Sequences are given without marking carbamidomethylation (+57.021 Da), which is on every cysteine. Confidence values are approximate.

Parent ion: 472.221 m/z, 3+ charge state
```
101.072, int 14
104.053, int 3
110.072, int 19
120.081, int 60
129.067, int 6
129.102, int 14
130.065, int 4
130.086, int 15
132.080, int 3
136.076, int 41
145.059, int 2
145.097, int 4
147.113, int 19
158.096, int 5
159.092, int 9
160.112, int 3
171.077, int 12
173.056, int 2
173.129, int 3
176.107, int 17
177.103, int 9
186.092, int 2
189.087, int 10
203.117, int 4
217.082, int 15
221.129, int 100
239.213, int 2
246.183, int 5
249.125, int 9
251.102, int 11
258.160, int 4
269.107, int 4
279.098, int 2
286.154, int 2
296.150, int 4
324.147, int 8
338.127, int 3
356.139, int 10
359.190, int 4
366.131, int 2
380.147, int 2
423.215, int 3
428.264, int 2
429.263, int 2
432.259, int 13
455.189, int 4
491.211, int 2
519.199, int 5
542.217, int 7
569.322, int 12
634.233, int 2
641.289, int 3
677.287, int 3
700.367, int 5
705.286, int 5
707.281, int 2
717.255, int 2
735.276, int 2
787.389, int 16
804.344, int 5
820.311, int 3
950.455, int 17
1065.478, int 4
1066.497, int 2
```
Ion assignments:
ion	m/z
y1 +K	147.11
y2 +V	246.18
y3 +W	432.26
y4 +H	569.32
y6 +AM[+15.9949]	787.39
y7 +Y	950.46
y8 +D	1065.48
b2 +TF	249.13
y1-H2O	129.10
y1-NH3	130.09
a2	221.13
int(TD-CO)	189.09
int(TD)	217.08
int(DY-CO)	251.10
int(WV-CO)	258.16
int(DY)	279.10
int(WV)	286.15
int(HW-CO)	296.15
int(HW)	324.15
int(AM[+15.9949]H)	356.14
int(TDY)	380.15
int(HWV)	423.22
int(YAM[+15.9949]H)	519.20
int(AM[+15.9949]HW)	542.22
Imm-M	104.05
Imm-H	110.07
Imm-F	120.08
Imm-Y	136.08
Imm-W	159.09
Putative peptide: TFTDYAM[+15.9949]HWVK
Assignment confidence: very high, 99%
Monoisotopic mass: 1413.6387 Da
Share of listed intensity explained: 75%
Bond coverage: 8 of 10
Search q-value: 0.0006
Order taken from the database: T1-F2, A6-M7

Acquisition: The sample was taken from Rattus norvegicus. Sample details: material: primary hippocampal neurons, immunoprecipitate; time: 10 days in vitro. Enzyme used for proteolysis: trypsin. The mass spectrometer was Q Exactive HF-X. The software merged each recognised isotope cluster into one peak at charge 1.